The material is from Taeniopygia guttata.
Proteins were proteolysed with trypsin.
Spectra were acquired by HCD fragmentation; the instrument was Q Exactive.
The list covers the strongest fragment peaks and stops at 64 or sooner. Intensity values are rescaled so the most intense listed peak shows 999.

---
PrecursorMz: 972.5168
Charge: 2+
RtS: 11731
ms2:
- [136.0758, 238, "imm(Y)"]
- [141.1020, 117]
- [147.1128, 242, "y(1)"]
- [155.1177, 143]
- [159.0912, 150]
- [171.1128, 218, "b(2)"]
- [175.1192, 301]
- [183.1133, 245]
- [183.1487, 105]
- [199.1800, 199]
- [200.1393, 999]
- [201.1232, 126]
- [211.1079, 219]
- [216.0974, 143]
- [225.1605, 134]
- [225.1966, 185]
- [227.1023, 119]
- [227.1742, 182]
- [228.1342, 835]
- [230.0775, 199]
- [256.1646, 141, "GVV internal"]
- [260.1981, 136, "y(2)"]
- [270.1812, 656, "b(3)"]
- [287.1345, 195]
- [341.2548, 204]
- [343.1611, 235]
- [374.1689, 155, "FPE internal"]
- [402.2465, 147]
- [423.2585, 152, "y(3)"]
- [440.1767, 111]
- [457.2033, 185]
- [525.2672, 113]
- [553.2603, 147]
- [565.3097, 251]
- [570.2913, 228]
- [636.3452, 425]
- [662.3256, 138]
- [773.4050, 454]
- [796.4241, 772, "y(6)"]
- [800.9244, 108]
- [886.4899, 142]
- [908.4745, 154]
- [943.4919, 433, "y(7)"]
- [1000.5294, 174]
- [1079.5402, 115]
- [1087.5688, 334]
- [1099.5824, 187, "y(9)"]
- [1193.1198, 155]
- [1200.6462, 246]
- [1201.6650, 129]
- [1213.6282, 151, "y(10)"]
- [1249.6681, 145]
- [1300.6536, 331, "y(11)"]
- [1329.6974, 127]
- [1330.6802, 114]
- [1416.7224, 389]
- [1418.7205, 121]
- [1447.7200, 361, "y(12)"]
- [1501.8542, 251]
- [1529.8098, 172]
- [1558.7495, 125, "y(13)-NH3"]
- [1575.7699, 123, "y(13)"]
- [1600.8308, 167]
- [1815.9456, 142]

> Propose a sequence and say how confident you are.
IGVVQFSNGVFPEFYLK (99%)

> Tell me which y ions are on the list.
y1, y2, y3, y6, y7, y9, y10, y11, y12 and y13.

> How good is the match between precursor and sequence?
Computed m/z 972.5169, giving -0.1 ppm error.